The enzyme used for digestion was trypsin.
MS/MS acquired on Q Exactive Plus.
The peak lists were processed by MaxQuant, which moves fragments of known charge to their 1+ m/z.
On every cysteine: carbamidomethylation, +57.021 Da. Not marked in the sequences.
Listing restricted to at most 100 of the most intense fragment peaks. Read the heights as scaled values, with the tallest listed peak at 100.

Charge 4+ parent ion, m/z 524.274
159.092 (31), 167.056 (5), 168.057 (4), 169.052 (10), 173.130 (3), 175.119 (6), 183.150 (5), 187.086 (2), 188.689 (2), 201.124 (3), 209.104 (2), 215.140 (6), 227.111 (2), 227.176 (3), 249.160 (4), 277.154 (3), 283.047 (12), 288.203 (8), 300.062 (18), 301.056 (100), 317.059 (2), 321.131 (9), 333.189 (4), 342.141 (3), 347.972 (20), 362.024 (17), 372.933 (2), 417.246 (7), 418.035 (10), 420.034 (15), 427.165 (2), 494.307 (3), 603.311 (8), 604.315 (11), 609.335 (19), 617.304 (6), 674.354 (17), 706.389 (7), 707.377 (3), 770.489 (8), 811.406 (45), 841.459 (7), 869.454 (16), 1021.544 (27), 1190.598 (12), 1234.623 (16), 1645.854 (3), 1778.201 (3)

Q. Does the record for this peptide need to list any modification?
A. No, none.

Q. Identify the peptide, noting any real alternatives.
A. ELLRDPYWPLHAADELR - very high, 99%

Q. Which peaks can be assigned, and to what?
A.
159.092 → immonium W
175.119 → y1
209.104 → int(HA)
215.140 → a2
227.176 → int(LL)
288.203 → y2
417.246 → y3
494.307 → b4-H2O
603.311 → y5
604.315 → y10^2
609.335 → b5-H2O
674.354 → y6
706.389 → b6-H2O
707.377 → b6-NH3
811.406 → y7
869.454 → b7-H2O
1021.544 → y9
1190.598 → y10-NH3

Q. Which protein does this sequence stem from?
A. Oxidoreductase (GNQ48_05810, A0A233T453), residues 325 to 341 (other genes whose proteins hold it: 9).

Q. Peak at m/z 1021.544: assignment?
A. m/z 1021.544 is identified as y9, representing the last 9 residues (PLHAADELR), charge 1+.